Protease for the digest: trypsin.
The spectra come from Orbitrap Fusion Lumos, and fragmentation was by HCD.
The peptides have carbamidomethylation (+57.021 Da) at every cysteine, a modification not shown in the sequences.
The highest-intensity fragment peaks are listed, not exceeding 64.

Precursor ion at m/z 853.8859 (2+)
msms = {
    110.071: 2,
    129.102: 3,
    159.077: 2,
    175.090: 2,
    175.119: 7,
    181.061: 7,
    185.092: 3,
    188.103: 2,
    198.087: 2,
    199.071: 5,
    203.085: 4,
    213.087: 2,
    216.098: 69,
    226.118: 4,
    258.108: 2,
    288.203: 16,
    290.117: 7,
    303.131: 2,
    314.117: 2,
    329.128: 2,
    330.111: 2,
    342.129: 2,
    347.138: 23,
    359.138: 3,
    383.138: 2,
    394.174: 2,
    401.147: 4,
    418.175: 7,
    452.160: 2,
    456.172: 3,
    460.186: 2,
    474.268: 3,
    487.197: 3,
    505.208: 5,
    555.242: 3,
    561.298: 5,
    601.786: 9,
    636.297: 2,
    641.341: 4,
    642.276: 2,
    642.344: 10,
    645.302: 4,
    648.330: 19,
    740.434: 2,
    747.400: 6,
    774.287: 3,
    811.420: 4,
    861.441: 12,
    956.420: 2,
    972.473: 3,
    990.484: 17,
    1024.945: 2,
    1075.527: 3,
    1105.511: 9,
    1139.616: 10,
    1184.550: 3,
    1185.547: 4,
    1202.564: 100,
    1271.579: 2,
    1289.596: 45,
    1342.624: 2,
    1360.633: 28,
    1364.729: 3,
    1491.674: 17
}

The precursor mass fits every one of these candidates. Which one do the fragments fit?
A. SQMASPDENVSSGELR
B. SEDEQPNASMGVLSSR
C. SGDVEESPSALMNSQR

Option A.

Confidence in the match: 0.99
Peak annotations: 159.077 int. AS | 175.090 int. MA-28 | 175.119 y1 | 185.092 int. SP | 188.103 a2 | 198.087 b2-18 | 199.071 b2-17 | 203.085 int. MA | 213.087 int. PD | 216.098 b2 | 288.203 y2 | 290.117 int. MAS | 329.128 b3-18 | 330.111 b3-17 | 342.129 int. PDE | 347.138 b3 | 401.147 b4-17 | 418.175 b4 | 456.172 int. PDEN | 474.268 y4 | 487.197 b5-18 | 505.208 b5 | 555.242 int. PDENV | 561.298 y5 | 601.786 y11^2+ | 636.297 y12-18^2+ | 642.276 int. PDENVS | 645.302 y12^2+ | 648.330 y6 | 747.400 y7 | 861.441 y8 | 972.473 y9-18 | 990.484 y9 | 1105.511 y10 | 1184.550 y11-18 | 1185.547 y11-17 | 1202.564 y11 | 1271.579 y12-18 | 1289.596 y12 | 1342.624 y13-18 | 1360.633 y13 | 1491.674 y14